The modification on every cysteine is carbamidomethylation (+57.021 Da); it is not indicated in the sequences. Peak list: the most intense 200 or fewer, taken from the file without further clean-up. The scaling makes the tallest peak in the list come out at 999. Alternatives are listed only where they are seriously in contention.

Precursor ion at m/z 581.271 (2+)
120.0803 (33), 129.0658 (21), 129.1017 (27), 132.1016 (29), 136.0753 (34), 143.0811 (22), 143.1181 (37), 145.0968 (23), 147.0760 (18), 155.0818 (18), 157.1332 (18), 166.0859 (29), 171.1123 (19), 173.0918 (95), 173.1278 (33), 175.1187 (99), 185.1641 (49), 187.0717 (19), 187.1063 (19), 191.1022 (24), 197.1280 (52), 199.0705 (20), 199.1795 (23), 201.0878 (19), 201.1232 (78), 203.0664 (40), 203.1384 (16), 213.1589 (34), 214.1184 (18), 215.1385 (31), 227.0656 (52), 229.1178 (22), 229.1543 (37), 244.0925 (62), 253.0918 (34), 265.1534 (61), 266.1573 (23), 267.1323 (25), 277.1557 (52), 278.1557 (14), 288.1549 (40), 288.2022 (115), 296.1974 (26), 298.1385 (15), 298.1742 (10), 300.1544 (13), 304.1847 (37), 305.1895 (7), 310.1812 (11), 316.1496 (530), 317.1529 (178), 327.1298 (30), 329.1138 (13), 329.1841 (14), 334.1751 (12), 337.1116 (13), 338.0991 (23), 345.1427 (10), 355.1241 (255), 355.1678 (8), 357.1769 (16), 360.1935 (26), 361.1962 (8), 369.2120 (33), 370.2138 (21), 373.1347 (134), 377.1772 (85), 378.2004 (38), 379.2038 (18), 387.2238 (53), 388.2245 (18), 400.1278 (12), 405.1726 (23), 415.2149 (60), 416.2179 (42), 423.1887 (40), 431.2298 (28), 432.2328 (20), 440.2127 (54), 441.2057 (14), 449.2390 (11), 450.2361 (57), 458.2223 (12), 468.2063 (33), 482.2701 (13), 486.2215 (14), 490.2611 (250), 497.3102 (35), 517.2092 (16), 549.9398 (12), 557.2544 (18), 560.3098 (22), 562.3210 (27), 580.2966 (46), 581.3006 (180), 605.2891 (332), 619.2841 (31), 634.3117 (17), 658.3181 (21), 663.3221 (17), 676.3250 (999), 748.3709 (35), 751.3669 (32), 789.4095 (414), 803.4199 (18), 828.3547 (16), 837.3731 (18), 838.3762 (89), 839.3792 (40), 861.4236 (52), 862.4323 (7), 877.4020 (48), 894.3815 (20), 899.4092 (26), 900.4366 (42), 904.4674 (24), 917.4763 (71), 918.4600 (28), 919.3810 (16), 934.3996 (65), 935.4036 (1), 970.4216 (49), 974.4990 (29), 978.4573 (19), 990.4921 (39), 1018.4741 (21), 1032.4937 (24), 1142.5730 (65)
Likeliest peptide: EDQIADLSDR, probability 99%
PTMs: none | Elemental formula: C46H76N14O21 | Monoisotopic mass: 1160.5309 Da | Bond coverage: 7 of 9 | Protein: Transcriptional regulator (pdtaR, A0A0V8RQP2) | Position in protein: 134-143 | Taxon: Schaalia odontolytica | Observed mass: 1160.527 Da | Peptide ends: one end was not made by the enzyme | Residues the ladder does not order: D2-Q3, S8-D9
Annotation:
  173.1278 LS-CO internal
  175.1187 y1
  187.0717 AD internal
  201.1232 LS internal
  203.0664 SD internal
  227.0656 b2-H2O
  229.1178 DL internal
  244.0925 DQ internal
  298.1385 DLS-H2O internal
  300.1544 IAD internal
  316.1496 DLS internal
  317.1529 DLS internal 13C
  345.1427 a3
  355.1241 b3-H2O
  357.1769 DQI internal
  373.1347 b3
  377.1772 y3
  450.2361 y8-H2O++
  458.2223 a4
  468.2063 b4-H2O
  486.2215 b4
  490.2611 y4
  557.2544 b5
  605.2891 y5
  658.3181 y6-H2O
  676.3250 y6
  789.4095 y7
  900.4366 y8-NH3
  1032.4937 y9

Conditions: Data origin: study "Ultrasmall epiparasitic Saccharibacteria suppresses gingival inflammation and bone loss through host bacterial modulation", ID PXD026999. The sample under study is from Schaalia odontolytica. The study asks how association with the ultrasmall epibiont Saccharibacteria (TM7) changes its host bacterium Schaalia odontolytica XH001 and its ability to induce periodontal inflammation. Cell wall proteomes of XH001 cultures with and without the TM7 epibiont (5 biological replicates each) were compared by nanoLC-MS/MS. Conditions of this sample: material: cell wall; medium: brain heart infusion (BHI) broth; time: 24 h growth; extract: mutanolysin-released cell wall proteins. Proteins were cut into peptides with trypsin. Spectrometer: Orbitrap Fusion.